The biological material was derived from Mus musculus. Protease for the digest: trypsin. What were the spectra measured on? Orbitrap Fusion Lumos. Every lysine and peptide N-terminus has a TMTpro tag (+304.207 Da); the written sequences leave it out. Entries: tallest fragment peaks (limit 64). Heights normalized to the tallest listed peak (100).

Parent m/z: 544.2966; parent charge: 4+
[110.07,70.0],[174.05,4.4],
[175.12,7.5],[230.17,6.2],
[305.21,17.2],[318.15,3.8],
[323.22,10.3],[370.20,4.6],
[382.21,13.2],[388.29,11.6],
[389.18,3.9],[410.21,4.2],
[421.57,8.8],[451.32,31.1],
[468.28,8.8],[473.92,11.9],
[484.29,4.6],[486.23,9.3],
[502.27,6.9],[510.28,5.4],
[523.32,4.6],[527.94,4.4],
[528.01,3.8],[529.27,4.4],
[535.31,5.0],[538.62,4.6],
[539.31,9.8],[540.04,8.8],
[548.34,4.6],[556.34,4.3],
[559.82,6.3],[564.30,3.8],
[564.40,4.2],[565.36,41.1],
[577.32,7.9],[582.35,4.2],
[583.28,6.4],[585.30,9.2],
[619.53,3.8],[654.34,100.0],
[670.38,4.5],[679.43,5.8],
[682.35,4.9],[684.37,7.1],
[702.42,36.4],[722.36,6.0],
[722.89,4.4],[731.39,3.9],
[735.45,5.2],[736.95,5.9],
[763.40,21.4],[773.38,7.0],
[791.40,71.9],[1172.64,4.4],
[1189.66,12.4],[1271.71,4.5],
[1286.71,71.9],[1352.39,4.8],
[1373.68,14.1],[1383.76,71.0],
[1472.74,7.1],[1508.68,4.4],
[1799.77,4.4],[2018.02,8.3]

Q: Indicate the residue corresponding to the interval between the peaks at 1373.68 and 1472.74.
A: The residue mass of valine (V) is 99.07, which matches the gap of 99.06.

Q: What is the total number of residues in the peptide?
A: 13 residues in total.

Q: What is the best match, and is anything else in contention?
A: YADHPPAVW[Dioxidation]VHNK - strong, 90%

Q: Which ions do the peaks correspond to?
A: 110.07 immonium H, 305.21 whole tag, 318.15 int VW[Dioxidation], 389.18 int AVW[Dioxidation], 451.32 y1, 468.28 b1, 486.23 int PAVW[Dioxidation], 510.28 y5 2+, 539.31 b2, 540.04 precursor-NH3 4+, 548.34 y2-NH3, 559.82 y6 2+, 565.36 y2, 583.28 int PPAVW[Dioxidation], 585.30 int PAVW[Dioxidation]V, 654.34 b3, 682.35 int PPAVW[Dioxidation]V, 702.42 y3, 722.36 int PAVW[Dioxidation]VH, 763.40 a4, 773.38 b4-H2O, 791.40 b4, 1172.64 y7-NH3, 1189.66 y7, 1286.71 y8, 1373.68 b9, 1383.76 y9, 1472.74 b10

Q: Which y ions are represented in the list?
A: y1, y2, y3, y5, y6, y7, y8 and y9.